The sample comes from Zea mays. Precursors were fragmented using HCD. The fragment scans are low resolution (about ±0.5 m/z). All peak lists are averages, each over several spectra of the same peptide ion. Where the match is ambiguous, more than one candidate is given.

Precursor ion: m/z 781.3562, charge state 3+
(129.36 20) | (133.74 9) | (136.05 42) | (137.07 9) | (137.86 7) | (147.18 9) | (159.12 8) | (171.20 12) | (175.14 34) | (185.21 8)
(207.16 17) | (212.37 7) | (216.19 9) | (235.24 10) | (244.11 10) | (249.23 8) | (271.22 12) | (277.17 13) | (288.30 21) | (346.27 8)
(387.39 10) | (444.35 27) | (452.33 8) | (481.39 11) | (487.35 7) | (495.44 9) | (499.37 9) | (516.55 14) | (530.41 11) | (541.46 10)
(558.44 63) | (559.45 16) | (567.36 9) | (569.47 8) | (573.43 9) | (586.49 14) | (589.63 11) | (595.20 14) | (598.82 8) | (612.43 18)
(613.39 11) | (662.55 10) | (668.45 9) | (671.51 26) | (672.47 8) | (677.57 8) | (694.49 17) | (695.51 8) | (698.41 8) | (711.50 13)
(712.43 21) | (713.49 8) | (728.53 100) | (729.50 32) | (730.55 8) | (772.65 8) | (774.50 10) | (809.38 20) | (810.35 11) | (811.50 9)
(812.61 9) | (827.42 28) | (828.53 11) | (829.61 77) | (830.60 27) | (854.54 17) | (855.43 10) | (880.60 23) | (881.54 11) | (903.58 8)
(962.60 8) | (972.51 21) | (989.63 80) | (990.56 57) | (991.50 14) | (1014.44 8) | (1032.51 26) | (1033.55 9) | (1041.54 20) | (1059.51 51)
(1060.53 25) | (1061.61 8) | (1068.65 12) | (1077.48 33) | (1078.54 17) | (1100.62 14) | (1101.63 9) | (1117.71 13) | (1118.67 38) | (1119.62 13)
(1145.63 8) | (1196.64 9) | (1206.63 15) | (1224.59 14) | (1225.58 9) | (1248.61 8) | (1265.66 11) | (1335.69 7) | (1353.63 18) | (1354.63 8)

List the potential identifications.
EMTHGGVDYSFEC[Carbamidomethyl]TGINGVLR
Conf.: confident

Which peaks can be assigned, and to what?
728.53 [y7] | 989.63 [y9] | 829.61 [y8] | 558.44 [y5] | 1059.51 [b10-18] | 136.05 [immonium Y] | 1118.67 [y10] | 175.14 [y1] | 1077.48 [b10] | 729.50 [y7 M+1] | 827.42 [b8] | 444.35 [y4] | 830.60 [y8 M+1] | 671.51 [y6] | 1060.53 [b10-18 M+1] | 288.30 [y2] | 972.51 [b9-18 or y9-17] | 712.43 [b7] | 809.38 [b8-18] | 1041.54 [y19^2] | 1353.63 [b12] | 1078.54 [b10 M+1] | 559.45 [y5 M+1] | 1224.59 [b11] | 1119.62 [y10 M+1] | 711.50 [y7-17] | 1265.66 [y11] | 828.53 [b8 M+1] | 810.35 [b8-18 M+1] | 530.41 [b10-18^2] | 387.39 [y3] | 499.37 [b4] | 1225.58 [b11 M+1] | 1248.61 [y11-17] | 672.47 [y6 M+1] | 1354.63 [b12 M+1] | 713.49 [b7 M+1]

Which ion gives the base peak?
The ion y7 gives the peak at m/z 728.53; it corresponds to the last 7 residues (GINGVLR), charge 1+.

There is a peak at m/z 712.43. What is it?
m/z 712.43: b7, the first 7 residues (EMTHGGV), charge 1+.